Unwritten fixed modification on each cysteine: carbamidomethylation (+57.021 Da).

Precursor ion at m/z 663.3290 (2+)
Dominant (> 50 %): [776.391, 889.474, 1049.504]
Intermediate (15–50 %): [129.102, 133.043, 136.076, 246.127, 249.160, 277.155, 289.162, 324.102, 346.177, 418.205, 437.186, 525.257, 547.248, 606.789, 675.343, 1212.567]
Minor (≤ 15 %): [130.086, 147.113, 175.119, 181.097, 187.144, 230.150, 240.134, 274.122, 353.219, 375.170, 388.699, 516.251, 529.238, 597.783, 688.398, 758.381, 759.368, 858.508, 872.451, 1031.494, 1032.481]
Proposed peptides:
- IYCLTKEEGGR [high]
Chemical formula: C56H92N16O19S | Calculated mass: 1324.6445 Da | Precursor mass error: -0.8 ppm | Share of listed intensity explained: 90% | Bonds covered: 9 of 10 | Stretches of unproven order: none
Annotated peaks: 133.043: Imm-C(cam), 136.076: Imm-Y, 175.119: y1, 230.150: internal TK, 246.127: internal CL-CO, 249.160: a2, 274.122: internal CL, 277.155: b2, 289.162: y3, 324.102: internal YC, 375.170: internal CLT, 388.699: y7++, 418.205: y4, 437.186: b3, 516.251: y9-H2O++, 525.257: y9++, 529.238: y5-H2O, 547.248: y5, 597.783: y10-H2O++, 606.789: y10++, 675.343: y6, 758.381: y7-H2O, 759.368: y7-NH3, 776.391: y7, 872.451: y8-NH3, 889.474: y8, 1031.494: y9-H2O, 1032.481: y9-NH3, 1049.504: y9, 1212.567: y10

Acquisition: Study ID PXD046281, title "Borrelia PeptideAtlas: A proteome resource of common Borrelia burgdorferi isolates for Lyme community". Organism of origin: Borreliella burgdorferi. Sample conditions: run type: fraction series; strain: B31-5A4; extract: total proteome, high pH reversed-phase fractionation; fraction: fraction 1.